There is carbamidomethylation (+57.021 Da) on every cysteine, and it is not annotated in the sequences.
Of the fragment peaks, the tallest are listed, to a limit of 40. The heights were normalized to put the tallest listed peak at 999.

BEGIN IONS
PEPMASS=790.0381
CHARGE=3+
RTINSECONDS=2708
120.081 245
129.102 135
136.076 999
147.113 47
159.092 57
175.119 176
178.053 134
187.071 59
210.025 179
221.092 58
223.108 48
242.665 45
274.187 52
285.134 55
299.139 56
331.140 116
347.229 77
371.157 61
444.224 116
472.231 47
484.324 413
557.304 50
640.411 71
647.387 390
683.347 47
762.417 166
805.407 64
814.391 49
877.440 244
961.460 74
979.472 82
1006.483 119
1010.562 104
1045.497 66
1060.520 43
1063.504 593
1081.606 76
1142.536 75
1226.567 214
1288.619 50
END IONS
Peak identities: y1 +R at 175.119 | y2 +V at 274.187 | y4 +PI at 484.324 | y4 2+ at 242.665 | y5 +Y at 647.387 | y6 +D at 762.417 | y7 +D at 877.440 | y8 +E at 1006.483 | y9 +G at 1063.504 | y10 +Y at 1226.567 | b7 at 805.407 | b9 +SS at 979.472 | b10 +Y at 1142.536 | y9-H2O at 1045.497 | b9-H2O at 961.460 | internal-GE at 187.071 | internal-YG at 221.092 | immonium F at 120.081 | immonium Y at 136.076
Matches: {"IAKDETFSSYYGEDDYPIVR": 0.99}
Modified residues: none
Elemental formula: C107H154N24O37
Calculated monoisotopic mass: 2367.0907 Da
Intensity explained: 72%
Protein: Zona pellucida sperm-binding protein 1 (ZP1, P60852)
Taxon: Homo sapiens
Residues the ladder does not order: I1-F7, P17-I18

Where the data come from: Derived from Homo sapiens. Recorded for this sample: material: oocyte (single cell); time: metaphase II; treatment: in vivo maturation. enzyme=trypsin. MS instrument: Q Exactive HF | fragmentation: HCD.